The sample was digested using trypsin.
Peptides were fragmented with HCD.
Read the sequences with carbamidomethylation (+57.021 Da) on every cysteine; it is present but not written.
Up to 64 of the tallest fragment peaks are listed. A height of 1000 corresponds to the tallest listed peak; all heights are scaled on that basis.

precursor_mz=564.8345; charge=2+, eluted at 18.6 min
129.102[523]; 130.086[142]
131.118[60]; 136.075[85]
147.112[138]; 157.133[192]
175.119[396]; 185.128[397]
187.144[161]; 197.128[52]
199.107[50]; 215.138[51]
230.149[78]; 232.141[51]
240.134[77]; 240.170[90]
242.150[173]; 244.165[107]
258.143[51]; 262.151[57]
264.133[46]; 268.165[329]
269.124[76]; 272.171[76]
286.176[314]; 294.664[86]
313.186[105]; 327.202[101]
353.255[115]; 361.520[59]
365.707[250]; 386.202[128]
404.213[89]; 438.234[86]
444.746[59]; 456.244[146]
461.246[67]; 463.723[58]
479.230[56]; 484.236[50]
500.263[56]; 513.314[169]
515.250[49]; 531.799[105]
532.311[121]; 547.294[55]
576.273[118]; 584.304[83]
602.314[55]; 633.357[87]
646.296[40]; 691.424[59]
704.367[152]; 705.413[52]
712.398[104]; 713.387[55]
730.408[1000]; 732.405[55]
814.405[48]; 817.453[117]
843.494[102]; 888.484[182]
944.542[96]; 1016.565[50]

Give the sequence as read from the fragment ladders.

Precursor at m/z 564.8345 and 2+, hence neutral mass 1127.654 Da.

Starting from water plus a proton (19.018), the y series reads from the C-terminus:
y1 147.112: +128.094 = K
y3 404.213: +257.101 = a gap, perhaps A + W, or C(+57.02) + P, or E + Q
y4 532.311: +128.098 = K
y5 633.357: +101.046 = T
y6 730.408: +97.051 = P
y7 843.494: +113.086 = L/I
y8 944.542: +101.048 = T
Last y -> MH+ (whole peptide): 184.12 = a gap, perhaps A + L/I

Reading the b ions from the N-terminus, with a proton (1.007) as the start:
b2 185.128: +184.121 = a gap, perhaps A + L/I
b3 286.176: +101.048 = T

Together the steps give [184.121 Da]TLPTK[257.101 Da]K, with each open stretch written as its mass. Each L may be isoleucine.

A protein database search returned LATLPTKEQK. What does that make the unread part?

The gap of 184.121 is LA, calculated 184.121.
The gap of 257.101 is EQ, calculated 257.101.
Total: 1127.655 Da calculated, 1127.654 Da from the precursor.

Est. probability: 99%
Peak annotations:
147.112: y1+
404.213: y3+
532.311: y4+
633.357: y5+
730.408: y6+
365.707: y6++
843.494: y7+
944.542: y8+
185.128: b2+
286.176: b3+
129.102: y1-H2O+
130.086: y1-NH3+
258.143: y2-NH3+
386.202: y3-H2O+
712.398: y6-H2O+
713.387: y6-NH3+
268.165: b3-H2O+
157.133: a2+
187.144: internal-TL-CO
197.128: internal-TL-H2O
199.107: internal-PT
215.138: internal-TL
230.149: internal-TK
327.202: internal-PTK
456.244: internal-PTKE
584.304: internal-PTKEQ